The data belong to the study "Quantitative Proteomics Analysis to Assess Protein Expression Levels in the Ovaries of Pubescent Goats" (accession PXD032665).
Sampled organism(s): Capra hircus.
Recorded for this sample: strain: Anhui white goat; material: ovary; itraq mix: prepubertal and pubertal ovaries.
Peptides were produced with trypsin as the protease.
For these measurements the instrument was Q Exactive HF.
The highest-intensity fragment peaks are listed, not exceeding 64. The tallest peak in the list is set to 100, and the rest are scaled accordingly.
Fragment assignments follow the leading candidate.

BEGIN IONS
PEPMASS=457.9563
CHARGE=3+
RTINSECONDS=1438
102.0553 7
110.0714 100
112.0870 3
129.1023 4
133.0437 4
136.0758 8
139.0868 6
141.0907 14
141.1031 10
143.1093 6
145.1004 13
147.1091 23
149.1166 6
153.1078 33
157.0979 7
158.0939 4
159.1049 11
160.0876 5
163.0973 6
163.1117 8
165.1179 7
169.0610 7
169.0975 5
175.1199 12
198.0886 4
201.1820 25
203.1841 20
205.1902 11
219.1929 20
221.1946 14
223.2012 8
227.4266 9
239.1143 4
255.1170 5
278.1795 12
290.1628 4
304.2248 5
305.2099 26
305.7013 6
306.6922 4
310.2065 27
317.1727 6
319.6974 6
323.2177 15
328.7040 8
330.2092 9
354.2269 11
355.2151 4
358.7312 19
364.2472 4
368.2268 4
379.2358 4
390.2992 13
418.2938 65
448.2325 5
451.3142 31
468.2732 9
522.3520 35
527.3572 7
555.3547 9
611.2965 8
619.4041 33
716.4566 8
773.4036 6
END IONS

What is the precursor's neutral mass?
With 1.00728 as the proton mass, (m/z − 1.00728) × 3 = 1370.847 Da.

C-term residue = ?
K = lysine.

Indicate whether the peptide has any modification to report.
Yes. Mods: an iTRAQ 8-plex tag on the N-terminus and an iTRAQ 8-plex tag on K7.

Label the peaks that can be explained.
451.3142 is y1 +K(itraq8) | 522.3520 is y2 +A | 619.4041 is y3 +P | 310.2065 is y3++ | 716.4566 is y4 +P | 358.7312 is y4++ | 418.2938 is b1 +(itraq8)-I | 555.3547 is b2 +H | 278.1795 is b2++ | 328.7040 is b3++ +T | 319.6974 is b3-H2O++ | 368.2268 is b4-H2O++ | 390.2992 is a1 | 527.3572 is a2 | 141.1031 is internal-PA-CO | 169.0975 is internal-PA | 239.1143 is internal-HT | 110.0714 is imm. H | 305.2099 is intact tag

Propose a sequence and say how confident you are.
#1 (itraq8)-IHTPPAK(itraq8), probability 98%

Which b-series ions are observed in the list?
b1, b2 and b3.

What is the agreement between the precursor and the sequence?
That is an error of -1.8 ppm, since the calculated m/z is 457.9571.